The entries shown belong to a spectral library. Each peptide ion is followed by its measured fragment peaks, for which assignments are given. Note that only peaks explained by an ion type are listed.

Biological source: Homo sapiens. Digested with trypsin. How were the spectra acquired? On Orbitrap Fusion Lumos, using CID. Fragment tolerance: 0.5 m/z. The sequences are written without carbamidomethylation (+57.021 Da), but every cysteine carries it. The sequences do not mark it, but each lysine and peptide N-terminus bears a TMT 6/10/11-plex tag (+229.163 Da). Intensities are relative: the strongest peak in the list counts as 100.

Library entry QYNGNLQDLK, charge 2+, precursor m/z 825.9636
358.3 (I=20) [b_1]
376.3 (I=26) [y_1]
489.4 (I=100) [y_2]
490.4 (I=40) [y_2 iso1]
521.4 (I=11) [b_2]
635.4 (I=13) [b_3]
817.3 (I=11) [parent-H2O++]
1162.7 (I=51) [b_8]
1276.7 (I=24) [y_9-NH3]
1293.8 (I=13) [y_9]
Assignment confidence: high, 99%

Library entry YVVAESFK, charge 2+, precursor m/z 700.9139
376.3 (I=87) [y_1]
393.2 (I=52) [b_1]
492.3 (I=74) [b_2]
591.4 (I=79) [b_3]
610.4 (I=59) [y_3]
662.4 (I=66) [b_4]
791.6 (I=59) [b_5]
810.5 (I=83) [y_5]
909.6 (I=100) [y_6]
1008.6 (I=65) [y_7]
1025.5 (I=71) [b_7]
Assignment confidence: high, 99%